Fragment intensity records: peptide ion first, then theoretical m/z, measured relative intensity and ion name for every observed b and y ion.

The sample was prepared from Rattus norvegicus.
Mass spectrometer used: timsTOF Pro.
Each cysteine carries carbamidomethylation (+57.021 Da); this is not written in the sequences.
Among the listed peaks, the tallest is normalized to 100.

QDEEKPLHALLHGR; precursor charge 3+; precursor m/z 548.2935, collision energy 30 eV
232.140 58 <y2>
369.199 71 <y3>
373.135 50 <b3>
402.235 77 <y7^2>
458.777 55 <y8^2>
482.283 26 <y4>
489.238 18 <b8^2>
507.304 71 <y9^2>
595.367 56 <y5>
635.873 80 <y11^2>
666.405 29 <y6>
803.464 26 <y7>
916.548 34 <y8>
1013.600 100 <y9>

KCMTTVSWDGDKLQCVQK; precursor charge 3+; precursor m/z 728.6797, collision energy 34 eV
388.210 58 <y6^2>
521.221 28 <b4>
534.270 65 <y4>
538.282 61 <y9^2>
595.795 51 <y10^2>
662.329 18 <y5>
688.835 45 <y11^2>
721.337 50 <b6>
732.351 100 <y12^2>
761.855 55 <b13^2>
775.413 51 <y6>
808.369 38 <b7>
825.884 48 <b14^2>
832.409 24 <y14^2>
882.933 57 <y15^2>
905.900 58 <b15^2>
948.453 45 <y16^2>
955.434 61 <b16^2>
994.448 25 <b8>
1018.535 52 <y8>
1019.463 61 <b17^2>
1028.469 46 <y17^2>
1109.475 25 <b9>
1190.583 35 <y10>
1281.524 37 <b11>
1463.695 18 <y12>

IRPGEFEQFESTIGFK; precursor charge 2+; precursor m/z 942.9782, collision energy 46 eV
270.192 61 <b2>
294.181 100 <y2>
351.203 46 <y3>
464.287 52 <y4>
553.309 70 <b5>
565.334 91 <y5>
652.366 43 <y6>
700.378 13 <b6>
781.409 70 <y7>
829.420 32 <b7>
928.477 53 <y8>
957.479 91 <b8>
1056.536 55 <y9>
1104.547 70 <b9>
1233.590 22 <b10>
1320.622 39 <b11>
1332.647 21 <y11>
1421.670 21 <b12>
1615.764 94 <y14>

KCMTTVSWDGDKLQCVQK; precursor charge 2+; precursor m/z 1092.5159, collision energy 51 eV
534.270 100 <y4>
662.329 51 <y5>
721.337 63 <b6>
775.413 36 <y6>
808.369 36 <b7>
1075.556 34 <y9>
1109.475 42 <b9>
1463.695 7 <y12>
1522.703 36 <b13>

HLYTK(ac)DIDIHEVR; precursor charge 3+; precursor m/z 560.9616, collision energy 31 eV
251.150 39 <b2>
270.648 29 <y4^2>
274.187 19 <y2>
327.190 20 <y5^2>
343.187 5 <b5^2>
384.704 12 <y6^2>
400.701 12 <b6^2>
403.230 48 <y3>
414.214 18 <b3>
441.246 23 <y7^2>
457.243 7 <b7^2>
498.759 16 <y8^2>
514.756 11 <b8^2>
515.261 21 <b4>
540.289 100 <y4>
583.812 32 <y9^2>
634.336 37 <y10^2>
639.828 9 <b10^2>
653.373 56 <y5>
685.367 29 <b5>
704.349 10 <b11^2>
715.867 54 <y11^2>
753.883 6 <b12^2>
768.400 73 <y6>
772.409 25 <y12^2>
800.394 67 <b6>
881.484 30 <y7>
913.478 5 <b7>
996.511 24 <y8>
1028.505 31 <b8>
1141.589 12 <b9>
1166.616 8 <y9>
1267.664 8 <y10>
1278.648 1 <b10>
1430.727 1 <y11>

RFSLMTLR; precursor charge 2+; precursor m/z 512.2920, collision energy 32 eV
504.293 73 <b4>
520.291 51 <y4>
633.375 100 <y5>
635.333 17 <b5>
720.407 55 <y6>
736.381 24 <b6>
849.465 33 <b7>
867.476 29 <y7>

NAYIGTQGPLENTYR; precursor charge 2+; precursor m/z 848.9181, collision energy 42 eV
349.151 100 <b3>
519.256 78 <b5>
553.273 70 <y4>
620.304 9 <b6>
682.315 35 <y5>
748.362 73 <b7>
892.452 74 <y7>
949.474 44 <y8>
1015.521 53 <b10>
1077.532 42 <y9>
1144.563 38 <b11>
1178.580 51 <y10>
1235.601 21 <y11>
1348.686 34 <y12>

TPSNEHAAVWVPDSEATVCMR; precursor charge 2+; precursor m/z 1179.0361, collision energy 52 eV
565.258 43 <y4>
666.306 100 <y5>
808.358 69 <b8>
907.427 82 <b9>
1165.498 53 <y10>

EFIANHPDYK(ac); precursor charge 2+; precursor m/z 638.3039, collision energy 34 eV
277.118 41 <b2>
352.187 25 <y2>
390.202 19 <b3>
461.239 11 <b4>
467.214 20 <y3>
564.266 83 <y4>
701.325 13 <y5>
712.341 18 <b6>
815.368 40 <y6>
886.405 100 <y7>
924.421 32 <b8>
999.489 45 <y8>
1087.484 19 <b9>
1146.558 8 <y9>

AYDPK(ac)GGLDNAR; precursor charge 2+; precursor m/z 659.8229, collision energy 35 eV
235.108 23 <b2>
246.156 16 <y2>
350.135 34 <b3>
360.199 12 <y3>
447.187 26 <b4>
475.226 26 <y4>
588.310 15 <y5>
617.293 26 <b5>
645.331 24 <y6>
674.314 8 <b6>
702.353 100 <y7>
731.336 5 <b7>
844.420 5 <b8>
872.458 30 <y8>
969.511 56 <y9>
1084.538 13 <y10>
1247.601 6 <y11>